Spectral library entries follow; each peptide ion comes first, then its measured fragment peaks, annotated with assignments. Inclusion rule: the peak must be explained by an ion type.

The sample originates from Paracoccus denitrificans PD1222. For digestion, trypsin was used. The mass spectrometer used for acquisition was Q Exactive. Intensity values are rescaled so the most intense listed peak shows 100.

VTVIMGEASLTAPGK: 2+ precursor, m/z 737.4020
129.103;10 "y1-H2O"
130.087;3 "y1-NH3"
147.113;12 "y1"
173.129;16 "a2"
183.113;39 "b2-H2O"
185.165;19 "int. VI-CO"
186.124;5 "y2-H2O"
201.087;11 "int. EA"
201.124;38 "b2"
204.135;9 "y2"
213.160;15 "int. VI"
217.137;4 "int. IM-CO"
245.132;6 "int. IM"
282.181;100 "b3-H2O"
296.197;3 "int. TVI-H2O"
300.192;31 "b3"
301.187;91 "y3"
314.208;11 "int. TVI"
372.225;24 "y4"
385.281;14 "a4"
413.277;16 "b4"
445.251;3 "int. TVIM"
473.272;10 "y5"
673.389;12 "y7"
744.428;5 "y8"
930.489;54 "y10"
1061.531;45 "y11"
1174.612;12 "y12"
Estimated confidence: very high

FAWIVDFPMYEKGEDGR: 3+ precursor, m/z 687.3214
159.092;100 "imm W"
175.119;14 "y1"
185.165;28 "int. IV-CO"
191.118;25 "a2"
201.105;5 "b2-H2O"
213.160;28 "int. IV"
215.102;8 "int. VD"
219.114;16 "b2"
229.100;3 "int. PM"
232.141;40 "y2"
258.125;7 "int. AW"
263.103;4 "int. DF"
272.176;42 "int. WI-CO"
300.171;9 "int. WI"
328.188;11 "int. IVD"
405.192;23 "b3"
475.255;5 "int. IVDF"
477.219;3 "y8++"
521.209;3 "int. PMYE"
533.226;15 "y5"
591.267;36 "y10++"
661.329;11 "y6"
664.799;22 "y11++"
722.314;10 "y12++"
771.846;21 "y13++"
790.367;10 "y7"
828.389;15 "y14++"
953.435;12 "y8"
1084.477;11 "y9"
1181.524;31 "y10"
Estimated confidence: very high

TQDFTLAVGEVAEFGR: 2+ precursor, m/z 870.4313
120.081;46 "imm F"
175.119;100 "y1"
230.114;17 "b2"
345.143;19 "b3"
807.399;17 "y7"
864.425;59 "y8"
933.484;17 "b9"
963.494;22 "y9"
1034.536;56 "y10"
1147.597;22 "y11"
1248.653;26 "y12"
Estimated confidence: very high

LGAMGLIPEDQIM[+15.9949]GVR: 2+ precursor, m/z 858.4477
171.113;5 "b2"
175.119;5 "y1"
189.070;2 "int. MG"
242.150;15 "b3"
260.107;2 "int. GAM"
284.198;2 "int. GLI"
302.154;8 "int. MGL"
317.128;4 "int. GAMG"
345.195;3 "a4"
373.190;6 "b4"
402.218;10 "a5"
415.240;3 "int. MGLI"
430.212;18 "b5"
515.302;20 "a6"
530.758;4 "y9++"
543.296;29 "b6"
638.369;4 "b7-H2O"
655.392;2 "y6-CH4SO"
656.382;6 "b7"
719.386;7 "y6"
834.411;4 "y7"
996.511;66 "y9-CH4SO"
1042.495;2 "y9-H2O"
1060.510;100 "y9"
1109.596;10 "y10-CH4SO"
1173.593;15 "y10"
1279.695;6 "y12-CH4SO"
1286.681;2 "y11"
Estimated confidence: very high

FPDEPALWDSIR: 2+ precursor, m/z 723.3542
102.055;9 "imm E"
120.081;63 "imm F"
157.134;13 "int. AL-CO"
169.097;11 "int. PA"
175.119;30 "y1"
185.092;8 "int. PD-CO"
185.128;10 "int. AL"
201.123;7 "int. SI"
213.087;47 "int. PD"
217.134;21 "a2"
245.077;4 "int. DE"
245.128;15 "b2"
342.129;45 "int. PDE"
360.155;20 "b3"
375.237;22 "y3"
461.204;17 "a4"
489.199;21 "b4"
490.261;9 "y4"
649.822;16 "y11++"
676.341;22 "y5"
789.425;13 "y6"
860.458;12 "y7"
957.516;100 "y8"
1086.563;17 "y9"
1201.585;28 "y10"
1298.632;4 "y11"
Estimated confidence: very high